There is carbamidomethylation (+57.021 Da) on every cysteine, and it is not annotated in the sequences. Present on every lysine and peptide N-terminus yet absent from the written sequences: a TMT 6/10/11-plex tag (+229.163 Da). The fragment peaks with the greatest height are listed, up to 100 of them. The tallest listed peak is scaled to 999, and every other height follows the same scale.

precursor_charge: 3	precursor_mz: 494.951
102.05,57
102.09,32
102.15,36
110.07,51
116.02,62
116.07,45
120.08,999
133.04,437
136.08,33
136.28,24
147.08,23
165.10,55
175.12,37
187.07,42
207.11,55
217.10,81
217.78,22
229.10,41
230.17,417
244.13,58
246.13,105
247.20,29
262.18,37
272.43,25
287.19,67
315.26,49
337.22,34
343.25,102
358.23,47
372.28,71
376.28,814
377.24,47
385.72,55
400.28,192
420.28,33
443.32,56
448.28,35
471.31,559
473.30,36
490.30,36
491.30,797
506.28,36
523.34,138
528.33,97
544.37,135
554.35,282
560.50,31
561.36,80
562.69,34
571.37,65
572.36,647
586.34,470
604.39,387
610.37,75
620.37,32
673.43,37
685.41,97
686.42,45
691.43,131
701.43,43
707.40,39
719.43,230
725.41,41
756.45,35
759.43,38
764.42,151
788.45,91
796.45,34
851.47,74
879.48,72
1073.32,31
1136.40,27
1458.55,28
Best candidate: GLATFCLDK
Probability: 0.99
Mods: only the fixed ones
Elemental formula: C61[13C]8H113N13[15N]2O18S
Monoisotopic mass: 1481.8318 Da
Bonds covered: 8 of 8
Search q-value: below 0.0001
Precursor neutral mass: 1481.831 Da
Peak assignments: 120.08 F immonium; 133.04 C(cam) immonium; 230.17 whole tag; 287.19 b1; 372.28 a2; 376.28 y1; 400.28 b2; 443.32 a3; 471.31 b3; 473.30 y2-H2O; 491.30 y2; 544.37 a4; 554.35 b4-H2O; 572.36 b4; 604.39 y3; 691.43 a5; 719.43 b5; 764.42 y4

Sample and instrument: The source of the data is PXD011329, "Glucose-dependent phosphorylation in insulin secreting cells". The specimen is from Rattus norvegicus. Sample details: strain: INS-1E; material: cell lysate; medium: Krebs-Ringer bicarbonate HEPES buffer; multiplexed conditions: high glucose 16.7 mM and low glucose 2.5 mM at 5, 30 and 60 min. The proteins underwent trypsin digestion. Source instrument: LTQ Orbitrap Elite.